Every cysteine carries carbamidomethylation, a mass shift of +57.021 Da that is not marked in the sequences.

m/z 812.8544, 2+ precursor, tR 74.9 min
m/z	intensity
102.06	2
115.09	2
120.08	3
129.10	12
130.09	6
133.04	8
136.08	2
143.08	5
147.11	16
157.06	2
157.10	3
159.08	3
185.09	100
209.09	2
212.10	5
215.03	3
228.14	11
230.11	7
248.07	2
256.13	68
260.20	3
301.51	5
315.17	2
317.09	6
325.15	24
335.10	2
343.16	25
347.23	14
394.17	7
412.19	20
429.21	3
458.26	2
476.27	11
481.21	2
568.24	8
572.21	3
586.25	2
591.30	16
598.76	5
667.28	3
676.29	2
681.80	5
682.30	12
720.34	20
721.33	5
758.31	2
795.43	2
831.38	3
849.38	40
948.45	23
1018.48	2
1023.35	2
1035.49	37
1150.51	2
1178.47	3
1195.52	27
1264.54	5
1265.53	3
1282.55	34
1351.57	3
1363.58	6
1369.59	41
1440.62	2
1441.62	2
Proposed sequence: (+42.01)-AAASSCSVEEDESLK, 99%
Calculated monoisotopic mass: 1623.6934 Da
Matched intensity: 87%
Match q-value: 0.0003
Protein: Protein kinase cAMP-dependent type I regulatory subunit beta (PRKAR1B, A0A1D5PCI4)
Peak annotations: 102.06 is imm(E); 115.09 is int AA-CO; 129.10 is y1-H2O; 130.09 is y1-NH3; 133.04 is imm(C(cam)); 143.08 is int AA; 147.11 is y1; 157.10 is a2; 159.08 is int AS; 185.09 is b2; 212.10 is int AAS-H2O; 228.14 is a3; 230.11 is int AAS; 248.07 is int SC; 256.13 is b3; 260.20 is y2; 315.17 is a4; 325.15 is b4-H2O; 343.16 is b4; 347.23 is y3; 412.19 is b5-H2O; 458.26 is y4-H2O; 476.27 is y4; 572.21 is b6-H2O; 591.30 is y5; 676.29 is y12-H2O 2+; 720.34 is y6; 758.31 is b8-H2O; 831.38 is y7-H2O; 849.38 is y7; 948.45 is y8; 1035.49 is y9; 1195.52 is y10; 1264.54 is y11-H2O; 1265.53 is y11-NH3; 1282.55 is y11; 1351.57 is y12-H2O; 1369.59 is y12; 1440.62 is y13; 1441.62 is y13 iso1

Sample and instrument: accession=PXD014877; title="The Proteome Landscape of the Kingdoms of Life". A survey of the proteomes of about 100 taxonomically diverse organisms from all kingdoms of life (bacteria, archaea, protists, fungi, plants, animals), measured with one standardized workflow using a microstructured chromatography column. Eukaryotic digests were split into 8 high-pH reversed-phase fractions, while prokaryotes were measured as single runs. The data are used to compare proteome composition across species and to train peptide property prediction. Conditions of this sample: organism: Gallus gallus; fraction: high-pH fraction 7. enzyme=trypsin. Fragmentation: HCD; instrument: Q Exactive.